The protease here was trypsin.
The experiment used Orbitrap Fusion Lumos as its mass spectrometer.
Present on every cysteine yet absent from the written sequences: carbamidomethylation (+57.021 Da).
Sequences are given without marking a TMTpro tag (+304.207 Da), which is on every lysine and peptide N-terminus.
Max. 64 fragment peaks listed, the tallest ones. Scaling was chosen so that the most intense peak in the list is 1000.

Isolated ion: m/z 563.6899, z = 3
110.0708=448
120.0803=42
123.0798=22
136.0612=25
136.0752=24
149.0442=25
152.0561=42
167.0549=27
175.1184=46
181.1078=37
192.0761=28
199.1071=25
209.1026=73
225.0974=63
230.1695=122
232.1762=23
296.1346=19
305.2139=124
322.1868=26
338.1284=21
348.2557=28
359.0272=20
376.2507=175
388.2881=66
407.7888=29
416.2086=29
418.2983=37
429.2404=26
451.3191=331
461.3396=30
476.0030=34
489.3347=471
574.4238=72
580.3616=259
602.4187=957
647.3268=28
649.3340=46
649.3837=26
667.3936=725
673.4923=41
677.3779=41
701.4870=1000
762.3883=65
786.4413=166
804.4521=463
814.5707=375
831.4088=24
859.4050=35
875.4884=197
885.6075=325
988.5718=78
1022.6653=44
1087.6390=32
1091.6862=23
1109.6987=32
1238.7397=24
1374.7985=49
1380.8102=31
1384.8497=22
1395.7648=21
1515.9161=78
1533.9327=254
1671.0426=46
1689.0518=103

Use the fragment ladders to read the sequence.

Neutral precursor mass: 1688.048 Da, from m/z 563.6899 at charge 3+.

y series (read from the C-terminus; start 19.018, water plus a proton):
y1 451.3191: +432.3013 = K(+304.21)
y2 580.3616: +129.0425 = E
y3 667.3936: +87.0320 = S
y4 804.4521: +137.0585 = H
y5 875.4884: +71.0363 = A
y6 988.5718: +113.0834 = L/I
y7 1087.6390: +99.0672 = V
Delta (MH+ - last y): 601.42 = residues left unassigned

The b-ion series, read from the N-terminus, with a start of 1.007 (one proton):
b1 376.2507: +375.2434 = A with the terminal +304.21
b2 489.3347: +113.0840 = L/I
b3 602.4187: +113.0840 = L/I
b4 701.4870: +99.0683 = V
b5 814.5707: +113.0837 = L/I
b6 885.6075: +71.0368 = A
b7 1022.6653: +137.0578 = H
b8 1109.6987: +87.0334 = S
b9 1238.7397: +129.0410 = E
MH+ minus water minus the last b ion: 432.30 = K(+304.21)

The peptide that matches is ALIVLAHSEK, with a calculated mass of 1688.048 Da. The steps do not tell L from I, so the letters chosen there are not shown by the ladders.

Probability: 99%
Marked peaks: [(451.3191, "y(1)"), (580.3616, "y(2)"), (667.3936, "y(3)"), (804.4521, "y(4)"), (875.4884, "y(5)"), (988.5718, "y(6)"), (1087.6390, "y(7)"), (376.2507, "b(1)"), (489.3347, "b(2)"), (602.4187, "b(3)"), (701.4870, "b(4)"), (814.5707, "b(5)"), (885.6075, "b(6)"), (1022.6653, "b(7)"), (1109.6987, "b(8)"), (1238.7397, "b(9)"), (649.3837, "y(3)-H2O"), (786.4413, "y(4)-H2O"), (429.2404, "y(5)-H2O²⁺"), (1091.6862, "b(8)-H2O"), (348.2557, "a(1)"), (461.3396, "a(2)"), (574.4238, "a(3)"), (673.4923, "a(4)"), (1689.0518, "precursor"), (181.1078, "int. AH-CO"), (209.1026, "int. AH"), (225.0974, "int. HS"), (296.1346, "int. AHS"), (322.1868, "int. LAH"), (110.0708, "imm. H"), (305.2139, "whole tag")]